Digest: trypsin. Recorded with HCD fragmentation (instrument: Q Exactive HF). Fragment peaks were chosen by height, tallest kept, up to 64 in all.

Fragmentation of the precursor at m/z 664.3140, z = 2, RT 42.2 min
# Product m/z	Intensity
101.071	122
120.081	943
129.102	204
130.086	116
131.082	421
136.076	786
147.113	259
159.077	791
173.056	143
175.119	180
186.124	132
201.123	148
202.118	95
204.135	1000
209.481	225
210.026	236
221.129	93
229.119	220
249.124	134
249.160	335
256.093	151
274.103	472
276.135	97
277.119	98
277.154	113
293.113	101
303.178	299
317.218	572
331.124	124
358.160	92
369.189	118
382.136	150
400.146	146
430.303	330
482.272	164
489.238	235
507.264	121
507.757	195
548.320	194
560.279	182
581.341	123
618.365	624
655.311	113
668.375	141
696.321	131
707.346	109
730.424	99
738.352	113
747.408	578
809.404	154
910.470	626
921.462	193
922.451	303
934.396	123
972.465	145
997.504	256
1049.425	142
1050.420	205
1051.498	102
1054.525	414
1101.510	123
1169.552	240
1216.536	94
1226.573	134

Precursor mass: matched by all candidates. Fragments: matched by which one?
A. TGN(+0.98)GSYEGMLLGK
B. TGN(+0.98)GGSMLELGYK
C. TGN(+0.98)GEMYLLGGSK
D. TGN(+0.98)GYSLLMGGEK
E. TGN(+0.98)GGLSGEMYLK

A.

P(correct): 0.99
Interpreted peaks: y1-18 (129.102); y1-17 (130.086); a2 (131.082); immonium Y (136.076); y1 (147.113); b2 (159.077); int(GN(+0.98)) (173.056); y2-18 (186.124); y2 (204.135); b3-18 (256.093); b3 (274.103); int(YE) (293.113); y3 (317.218); b4 (331.124); b5-18 (400.146); y4 (430.303); y6 (618.365); parent-18^2 (655.311); y7 (747.408); y8 (910.470); y9 (997.504); y10 (1054.525); y11 (1169.552); y12 (1226.573)